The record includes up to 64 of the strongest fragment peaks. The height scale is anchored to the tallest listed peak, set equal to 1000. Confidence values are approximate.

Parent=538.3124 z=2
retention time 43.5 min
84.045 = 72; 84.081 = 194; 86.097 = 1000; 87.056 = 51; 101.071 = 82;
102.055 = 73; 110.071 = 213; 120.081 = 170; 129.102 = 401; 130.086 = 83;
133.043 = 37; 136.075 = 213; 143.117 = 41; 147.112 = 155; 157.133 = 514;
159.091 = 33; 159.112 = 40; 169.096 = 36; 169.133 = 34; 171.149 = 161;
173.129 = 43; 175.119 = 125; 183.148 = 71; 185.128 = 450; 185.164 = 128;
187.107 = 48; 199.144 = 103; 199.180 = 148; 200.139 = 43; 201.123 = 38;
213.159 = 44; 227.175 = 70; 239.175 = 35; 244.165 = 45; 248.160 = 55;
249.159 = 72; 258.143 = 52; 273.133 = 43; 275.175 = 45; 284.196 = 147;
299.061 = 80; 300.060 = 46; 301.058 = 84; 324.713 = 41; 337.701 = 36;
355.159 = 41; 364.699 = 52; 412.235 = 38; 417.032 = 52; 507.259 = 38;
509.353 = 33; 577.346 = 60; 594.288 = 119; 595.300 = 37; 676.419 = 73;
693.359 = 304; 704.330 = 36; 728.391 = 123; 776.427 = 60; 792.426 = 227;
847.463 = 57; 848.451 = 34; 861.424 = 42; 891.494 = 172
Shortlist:
  AIVVVSC(+57.02)VTK: 0.99
Mods: carbamidomethylation on C7 | Formula: C47H86N12O14S | Error: -0.4 ppm | Bond coverage: 7 of 9 | Measured neutral mass: 1074.610 Da
Fragment annotation:
84.081	immonium K-NH3
86.097	immonium L/I
129.102	y1-H2O
130.086	y1-NH3
133.043	immonium C(cam)
147.112	y1
157.133	a2
159.112	internal-VS-CO
169.096	internal-VS-H2O
171.149	internal-VV-CO
173.129	internal-VT-CO
185.128	b2
185.164	internal-IV-CO
187.107	internal-VS
199.144	internal-VV
201.123	internal-VT
213.159	internal-IV
248.160	y2
284.196	b3
507.259	y4
594.288	y5
693.359	y6
792.426	y7
891.494	y8

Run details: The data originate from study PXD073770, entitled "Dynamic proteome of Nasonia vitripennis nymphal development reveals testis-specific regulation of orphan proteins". The sample derives from Nasonia vitripennis. The peptides come from proteins digested with trypsin. Recorded on Q Exactive HF.